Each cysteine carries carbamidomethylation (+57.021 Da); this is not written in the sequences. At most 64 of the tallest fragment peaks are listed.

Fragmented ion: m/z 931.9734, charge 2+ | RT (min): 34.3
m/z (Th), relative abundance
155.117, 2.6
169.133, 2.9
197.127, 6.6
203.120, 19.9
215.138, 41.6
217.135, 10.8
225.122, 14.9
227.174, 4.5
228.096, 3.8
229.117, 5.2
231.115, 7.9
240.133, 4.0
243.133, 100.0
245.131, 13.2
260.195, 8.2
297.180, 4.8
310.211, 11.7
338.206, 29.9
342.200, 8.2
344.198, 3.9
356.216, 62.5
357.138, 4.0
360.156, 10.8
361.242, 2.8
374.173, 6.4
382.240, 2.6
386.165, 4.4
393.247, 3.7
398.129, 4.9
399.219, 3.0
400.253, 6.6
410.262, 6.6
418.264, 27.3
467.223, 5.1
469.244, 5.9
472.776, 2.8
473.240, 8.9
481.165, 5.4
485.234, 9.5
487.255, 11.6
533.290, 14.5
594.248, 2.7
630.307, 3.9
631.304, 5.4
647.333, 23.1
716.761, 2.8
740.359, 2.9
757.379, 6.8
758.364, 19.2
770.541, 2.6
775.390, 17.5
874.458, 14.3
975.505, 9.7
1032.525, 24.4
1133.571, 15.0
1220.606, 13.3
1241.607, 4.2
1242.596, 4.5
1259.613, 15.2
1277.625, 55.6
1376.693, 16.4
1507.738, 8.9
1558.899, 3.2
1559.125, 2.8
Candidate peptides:
1. ELIMVGSTGTVQNDGTLK [99%]
Mods: none
Formula: C78H135N21O29S
Monoisotopic mass: 1861.9455 Da
Precursor error: -7.1 ppm
Intensity explained: 80%
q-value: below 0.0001
Source protein: Uncharacterized protein (Fjoh_2897, A5FFV3)
Protein positions: 47-64
Protein's organism: Flavobacterium johnsoniae
Observed mass: 1861.932 Da
Order not fixed by the main ion series: E1-L2, L17-K18
Annotated peaks: internal MV-CO at 203.120, a2+ at 215.138, internal IM-CO at 217.135, b2-H2O+ at 225.122, internal LI at 227.174, internal MV at 231.115, b2+ at 243.133, internal IM at 245.131, y2+ at 260.195, b3-H2O+ at 338.206, internal IMV at 344.198, b3+ at 356.216, y3+ at 361.242, y4-H2O+ at 400.253, y4+ at 418.264, b4-H2O+ at 469.244, b4+ at 487.255, y5+ at 533.290, y6-NH3+ at 630.307, y6+ at 647.333, y7-H2O+ at 757.379, y7-NH3+ at 758.364, y7+ at 775.390, y8+ at 874.458, y9+ at 975.505, y10+ at 1032.525, y11+ at 1133.571, y12+ at 1220.606, y13-H2O+ at 1259.613, y13+ at 1277.625, y14+ at 1376.693, y15+ at 1507.738

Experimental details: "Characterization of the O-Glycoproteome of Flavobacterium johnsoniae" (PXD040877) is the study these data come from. Organism: Flavobacterium johnsoniae UW101. Conditions of this sample: strain: UW101; material: soluble fraction; extract: SDS-PAGE gel bands, trypsin digest. Enzyme: trypsin. Recorded on Orbitrap Fusion Lumos.